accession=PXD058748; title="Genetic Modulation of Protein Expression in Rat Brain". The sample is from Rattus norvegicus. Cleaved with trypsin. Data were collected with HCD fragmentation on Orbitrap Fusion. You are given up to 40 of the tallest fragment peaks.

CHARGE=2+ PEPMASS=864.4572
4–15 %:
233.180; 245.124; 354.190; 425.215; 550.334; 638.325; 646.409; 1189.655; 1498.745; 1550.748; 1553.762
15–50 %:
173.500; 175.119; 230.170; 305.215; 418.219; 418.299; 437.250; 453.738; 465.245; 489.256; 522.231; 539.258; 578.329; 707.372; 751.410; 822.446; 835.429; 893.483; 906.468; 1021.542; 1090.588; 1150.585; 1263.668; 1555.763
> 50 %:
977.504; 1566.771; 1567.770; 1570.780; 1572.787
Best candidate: (+304.21)-C(+57.02)LEQAALVNYSR (99%)
Calculated mass: 1726.8997 Da
Precursor error: +0.1 ppm
Matched intensity: 50%
Backbone bonds with an ion: 10 of 11
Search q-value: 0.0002
Species: Rattus norvegicus
Peak identities:
- y1, 175.119
- y3, 425.215
- y4, 539.258
- y5, 638.325
- y6, 751.410
- y7, 822.446
- y8, 893.483
- y9, 1021.542
- y10, 1150.585
- y11, 1263.668
- b1, 465.245
- b2, 578.329
- b3, 707.372
- b4, 835.429
- b5, 906.468
- b6, 977.504
- b7, 1090.588
- b8, 1189.655
- y2-NH3, 245.124
- y4-NH3, 522.231
- a1, 437.250
- a2, 550.334
- intact tag, 305.215